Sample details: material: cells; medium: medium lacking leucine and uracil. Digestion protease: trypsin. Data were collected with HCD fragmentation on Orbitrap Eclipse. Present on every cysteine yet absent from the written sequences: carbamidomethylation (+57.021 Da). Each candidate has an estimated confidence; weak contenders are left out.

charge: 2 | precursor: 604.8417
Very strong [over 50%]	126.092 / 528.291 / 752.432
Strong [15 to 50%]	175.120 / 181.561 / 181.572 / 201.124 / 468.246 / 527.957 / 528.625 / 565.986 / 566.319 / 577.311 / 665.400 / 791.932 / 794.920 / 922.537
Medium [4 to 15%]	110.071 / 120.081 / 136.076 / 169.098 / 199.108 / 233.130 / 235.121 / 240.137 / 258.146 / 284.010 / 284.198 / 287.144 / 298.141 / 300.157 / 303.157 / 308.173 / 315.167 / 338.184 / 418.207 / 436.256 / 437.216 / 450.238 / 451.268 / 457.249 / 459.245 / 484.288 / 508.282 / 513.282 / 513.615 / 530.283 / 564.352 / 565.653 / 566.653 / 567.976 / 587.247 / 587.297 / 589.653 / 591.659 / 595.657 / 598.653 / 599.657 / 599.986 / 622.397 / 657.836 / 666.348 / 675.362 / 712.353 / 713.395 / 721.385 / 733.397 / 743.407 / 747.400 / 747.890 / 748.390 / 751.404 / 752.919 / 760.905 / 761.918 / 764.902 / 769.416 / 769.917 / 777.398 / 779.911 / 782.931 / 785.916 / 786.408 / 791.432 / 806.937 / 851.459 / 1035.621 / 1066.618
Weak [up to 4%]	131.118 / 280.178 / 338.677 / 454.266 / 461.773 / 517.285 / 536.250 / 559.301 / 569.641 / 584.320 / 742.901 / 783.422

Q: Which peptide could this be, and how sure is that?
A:
- [Acetyl]-MIK[Acetyl]STLIYR [very strong, 99%]

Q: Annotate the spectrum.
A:
- immonium K(ac)-NH3, 126.092
- immonium Y, 136.076
- y1, 175.120
- b2, 287.144
- y2, 338.184
- b7²⁺, 436.256
- y3, 451.268
- b3, 457.249
- y7²⁺, 461.773
- y4, 564.352
- y5, 665.400
- y6, 752.432
- y7, 922.537
- y8, 1035.621

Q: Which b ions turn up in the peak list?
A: b2, b3 and b7.

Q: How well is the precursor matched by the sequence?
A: The computed m/z is 604.8390; the error is therefore +4.4 ppm.

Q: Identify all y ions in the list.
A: y1, y2, y3, y4, y5, y6, y7 and y8.